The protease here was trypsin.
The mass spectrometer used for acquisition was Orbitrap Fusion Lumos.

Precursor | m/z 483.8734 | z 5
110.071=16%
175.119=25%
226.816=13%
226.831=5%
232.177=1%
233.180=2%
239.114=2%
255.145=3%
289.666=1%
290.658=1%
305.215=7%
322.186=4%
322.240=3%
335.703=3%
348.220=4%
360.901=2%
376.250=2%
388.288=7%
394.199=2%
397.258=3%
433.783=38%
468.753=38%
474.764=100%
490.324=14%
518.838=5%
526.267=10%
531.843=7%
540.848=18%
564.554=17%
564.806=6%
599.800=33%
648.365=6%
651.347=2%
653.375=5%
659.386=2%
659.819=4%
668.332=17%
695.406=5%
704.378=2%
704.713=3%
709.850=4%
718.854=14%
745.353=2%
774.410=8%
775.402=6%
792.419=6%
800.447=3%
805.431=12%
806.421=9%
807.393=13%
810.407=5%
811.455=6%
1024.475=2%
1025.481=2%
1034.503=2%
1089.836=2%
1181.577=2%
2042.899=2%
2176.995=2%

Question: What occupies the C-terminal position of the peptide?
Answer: Arginine, R.

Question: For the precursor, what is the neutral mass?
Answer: (m/z − 1.00728) × 5 = 2414.331 Da.

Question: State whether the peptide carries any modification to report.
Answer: Yes, this peptide has a TMTpro tag on the N-terminus and a TMTpro tag on K2.

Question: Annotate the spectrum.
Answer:
y1	175.119
y5(2+)	335.703
y7(2+)	468.753
y8(2+)	526.267
y9(2+)	599.800
y10(2+)	668.332
y11(2+)	718.854
y12(2+)	775.402
b2(2+)	433.783
b3(2+)	490.324
b4(2+)	540.848
y5-NH3	653.375
y8-NH3	1034.503
y9-NH3	1181.577
y10-NH3(2+)	659.819
y11-H2O(2+)	709.850
b4-H2O(2+)	531.843
b8-NH3(2+)	800.447
internal-TH	239.114
H immonium	110.071
intact tag	305.215

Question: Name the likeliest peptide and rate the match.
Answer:
#1 [TMTpro]-EK[TMTpro]ITHFDHERIPER [very strong]